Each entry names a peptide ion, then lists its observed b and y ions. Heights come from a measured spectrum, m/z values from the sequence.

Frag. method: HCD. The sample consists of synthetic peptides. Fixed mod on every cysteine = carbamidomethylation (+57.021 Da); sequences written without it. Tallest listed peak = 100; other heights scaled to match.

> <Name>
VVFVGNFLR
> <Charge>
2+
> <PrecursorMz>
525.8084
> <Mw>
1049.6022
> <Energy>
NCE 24
       m/z  INTENSITY      label
   175.119        1.9         y1
   199.144       46.9         b2
   288.203        1.2         y2
   346.213       22.2         b3
   353.206        0.7       y6++
   426.740       27.6       y7++
   435.271        1.6         y3
   445.281        3.6         b4
   476.274        2.9       y8++
   502.302        0.5         b5
   549.314        4.0         y4
   606.336       58.6         y5
   616.345        0.2         b6
   705.404       30.3         y6
   763.414        0.2         b7
   852.473      100.0         y7
   876.498        0.2         b8
   951.541        3.8         y8

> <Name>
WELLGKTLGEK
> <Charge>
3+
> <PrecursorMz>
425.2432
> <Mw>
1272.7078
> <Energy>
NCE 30
       m/z  INTENSITY      label
   147.113       45.1         y1
   274.158        3.0       y5++
   276.155        8.2         y2
   316.129       22.5         b2
   333.177       51.8         y3
   338.205       11.2       y6++
   366.716       21.8       y7++
   423.258       53.2       y8++
   429.213        2.9         b3
   446.261       43.6         y4
   479.800       33.7       y9++
   544.322       42.0      y10++
   547.309       67.4         y5
   675.404       11.2         y6
   732.425      100.0         y7
   845.509       43.4         y8
   941.545        3.1         b8
   958.593        1.9         y9

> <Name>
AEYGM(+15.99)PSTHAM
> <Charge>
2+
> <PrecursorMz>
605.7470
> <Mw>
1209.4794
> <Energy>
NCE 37
       m/z  INTENSITY      label
   150.058       30.2         y1
   201.087       70.9         b2
   221.095       25.8         y2
   322.147        3.9       y6++
   358.154       51.8         y3
   364.150        5.8         b3
   421.172       13.6         b4
   459.202       17.1         y4
   546.234        8.0         y5
   643.287      100.0         y6
   790.322       10.0         y7
   847.344       19.1         y8
  1010.407        7.8         y9

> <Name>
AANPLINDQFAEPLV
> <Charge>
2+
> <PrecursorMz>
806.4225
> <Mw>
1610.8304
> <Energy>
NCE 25
       m/z  INTENSITY      label
   118.086        0.5         y1
   143.081        1.9         b2
   231.170        8.2         y2
   257.124        6.9         b3
   328.223      100.0         y3
   354.177        3.4         b4
   457.266        6.6         y4
   467.261       11.9         b5
   528.303        1.7         y5
   580.345       22.4         b6
   675.371        2.9         y6
   694.388        4.0         b7
   809.415        1.6         b8
   937.474        5.4         b9
  1032.500        5.6         y9
  1084.542        7.3        b10
  1145.584        1.1        y10
  1155.579        7.0        b11
  1284.622       27.9        b12
  1355.721        2.8        y12

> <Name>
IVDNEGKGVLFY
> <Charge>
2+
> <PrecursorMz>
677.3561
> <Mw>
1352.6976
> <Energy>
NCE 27
       m/z  INTENSITY      label
   182.081       44.6         y1
   213.160       46.8         b2
   328.187       14.4         b3
   329.150       86.2         y2
   407.209        1.4       b8++
   442.230       11.0         b4
   442.234       11.0         y3
   456.743        4.6       b9++
   456.745        4.6       y8++
   513.285        6.4      b10++
   571.272       15.0         b5
   571.280       15.0      y10++
   586.819        6.0      b11++
   628.294        2.6         b6
   726.419        2.7         y6
   756.389        4.3         b7
   783.440       29.4         y7
   813.410       29.0         b8
   912.479       61.4         b9
   912.483       61.4         y8
  1025.563       90.4        b10
  1141.552      100.0        y10
  1172.631       19.6        b11
  1240.621       13.3        y11

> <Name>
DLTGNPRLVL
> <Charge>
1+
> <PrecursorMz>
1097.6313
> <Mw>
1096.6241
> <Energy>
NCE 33
       m/z  INTENSITY      label
   229.118        2.2         b2
   330.166        4.3         b3
   387.187        1.4         b4
   500.355        1.5         y4
   501.230        8.8         b5
   597.408       33.7         y5
   598.283        1.5         b6
   711.451        3.0         y6
   754.384       21.6         b7
   768.473        5.3         y7
   867.468        8.6         b8
   869.520        9.5         y8
   966.537       13.5         b9
   982.604      100.0         y9

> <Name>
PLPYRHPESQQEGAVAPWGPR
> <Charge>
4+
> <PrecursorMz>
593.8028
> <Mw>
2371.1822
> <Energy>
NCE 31
       m/z  INTENSITY      label
   175.119        2.2         y1
   211.144        9.9         b2
   258.140        1.4       y4++
   272.172        2.0         y2
   306.666       51.3       y5++
   329.193       12.5         y3
   342.185        9.1       y6++
   382.714        0.7       b6++
   391.719        0.6       y7++
   402.540        1.5     b10+++
   445.226        2.5     b11+++
   488.241        4.8     b12+++
   495.761        2.3       b8++
   507.248       10.4     b13+++
   515.273       17.9         y4
   530.927        1.5     b14+++
   539.277        1.5       b9++
   587.629        2.0     b16+++
   603.307        8.7      b10++
   612.325      100.0         y5
   627.361        1.4         b5
   648.328        0.7      y12++
   667.336       15.6      b11++
   683.362       33.3         y6
   731.857        8.5      b12++
   733.364        1.3     b20+++
   760.368       45.0      b13++
   764.420        6.0         b6
   782.431       20.6         y7
   795.887       63.8      b14++
   804.892        2.1      y15++
   845.421       14.2      b15++
   853.468        2.5         y8
   880.939        4.2      b16++
   910.489        6.6         y9
   990.516        1.2         b8
  1039.532        1.1        y10
  1205.606        1.0        b10

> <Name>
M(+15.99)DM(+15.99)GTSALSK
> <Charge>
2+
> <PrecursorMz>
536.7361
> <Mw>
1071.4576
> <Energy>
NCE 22
       m/z  INTENSITY      label
   147.113       26.1         y1
   234.145      100.0         y2
   263.070       60.3         b2
   347.229       28.4         y3
   405.705       16.3       y8++
   410.105       52.1         b3
   418.266       17.6         y4
   463.218        8.1       y9++
   467.126        8.1         b4
   505.298       25.0         y5
   568.174       16.6         b5
   606.346       18.7         y6
   655.206        5.1         b6
   663.367       99.5         y7
   726.243       13.7         b7
   810.403       77.6         y8
   839.327       34.7         b8
   925.430       32.3         y9
   926.359       14.9         b9

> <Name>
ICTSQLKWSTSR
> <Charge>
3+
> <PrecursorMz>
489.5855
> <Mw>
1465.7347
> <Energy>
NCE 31
       m/z  INTENSITY      label
   175.119        9.5         y1
   262.151        2.1         y2
   274.122       12.1         b2
   363.199        3.5         y3
   375.170        1.4         b3
   382.706        3.9       y6++
   439.248        1.9       y7++
   450.231       24.6         y4
   503.277        4.7       y8++
   546.793       18.2       y9++
   590.260        5.5         b5
   597.317       68.6      y10++
   636.310       54.6         y5
   677.333      100.0      y11++
   703.344        5.4         b6
   764.405       26.6         y6
   877.489       15.5         y7
  1005.548        4.1         y8
  1092.580        7.9         y9

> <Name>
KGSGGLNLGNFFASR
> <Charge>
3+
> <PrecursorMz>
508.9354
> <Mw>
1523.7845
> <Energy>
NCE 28
       m/z  INTENSITY      label
   175.119        5.9         y1
   186.124        0.5         b2
   240.632        6.2       y4++
   250.645        1.2       b6++
   262.151       11.9         y2
   273.156        0.8         b3
   307.666       11.7       b7++
   314.166       11.8       y5++
   330.177        0.8         b4
   333.188       68.3         y3
   364.208       11.2       b8++
   371.188        3.6       y6++
   387.199       10.7         b5
   392.719        8.5       b9++
   399.698        0.9       y7++
   449.741        7.5      b10++
   456.240        3.4       y8++
   480.257       90.9         y4
   500.283       23.9         b6
   523.275       20.5      b11++
   614.326      100.0         b7
   627.325       42.3         y5
   727.410       14.7         b8
   741.368       39.2         y6
   784.431       19.8         b9
   798.389       43.0         y7
   898.474       25.7        b10
   911.473        4.3         y8
  1045.542        5.7        b11

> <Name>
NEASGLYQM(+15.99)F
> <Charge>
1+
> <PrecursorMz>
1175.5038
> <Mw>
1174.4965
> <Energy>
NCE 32
       m/z  INTENSITY      label
   166.086       14.9         y1
   244.093       58.5         b2
   313.122      100.0         y2
   315.130       43.4         b3
   402.162       11.6         b4
   441.180       54.4         y3
   459.183       17.8         b5
   572.267       32.7         b6
   604.244       20.9         y4
   717.328       12.5         y5
   735.331       11.9         b7
   861.381        2.8         y7
   863.389        3.9         b8

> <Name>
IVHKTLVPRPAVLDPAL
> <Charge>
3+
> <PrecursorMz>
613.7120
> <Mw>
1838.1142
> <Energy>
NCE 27
       m/z  INTENSITY      label
   132.102       20.0         y1
   203.139        3.0         y2
   213.160        1.3         b2
   300.192       19.4         y3
   350.219        9.7         b3
   396.261        3.7       b7++
   415.219        1.7         y4
   478.314        5.7         b4
   522.837        0.4       b9++
   579.361        3.8         b5
   606.882        2.5      b11++
   656.417        8.8      b12++
   692.445        2.6         b6
   712.959        9.2      b13++
   770.472      100.0      b14++
   791.514        5.1         b7
   818.998        4.0      b15++
   854.517       24.0      b16++
  1048.615        0.3        y10

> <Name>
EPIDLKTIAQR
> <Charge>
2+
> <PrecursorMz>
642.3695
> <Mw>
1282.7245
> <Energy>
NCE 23
       m/z  INTENSITY      label
   175.119        9.8         y1
   227.103        2.6         b2
   303.178        3.7         y2
   340.187        3.1         b3
   374.215       12.1         y3
   415.266       15.3       y7++
   455.214        8.3         b4
   472.780       11.1       y8++
   487.299        9.2         y4
   529.322       19.4       y9++
   568.298        9.7         b5
   577.848      100.0      y10++
   588.346       37.0         y5
   696.393        7.1         b6
   716.441       25.7         y6
   829.525       22.4         y7
   910.524        2.1         b8
   944.552       16.7         y8
   981.562        1.8         b9
  1057.636        6.0         y9

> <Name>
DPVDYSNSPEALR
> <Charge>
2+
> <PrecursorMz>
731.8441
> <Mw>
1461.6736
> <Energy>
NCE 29
       m/z  INTENSITY      label
   175.119       15.9         y1
   213.087       67.7         b2
   288.203        7.1         y2
   312.155       70.0         b3
   359.240       13.1         y3
   427.182       86.8         b4
   488.283        2.7         y4
   518.757        1.3       y9++
   585.336       43.0         y5
   590.246       24.4         b5
   625.804        0.9      y11++
   672.367       29.7         y6
   674.331       15.1      y12++
   677.278        8.2         b6
   786.410       33.8         y7
   791.321        1.7         b7
   873.442       80.8         y8
   878.353        4.9         b8
  1036.506       56.2         y9
  1104.448        0.5        b10
  1151.533      100.0        y10
  1175.485        0.5        b11
  1250.601       19.6        y11
  1288.569        0.5        b12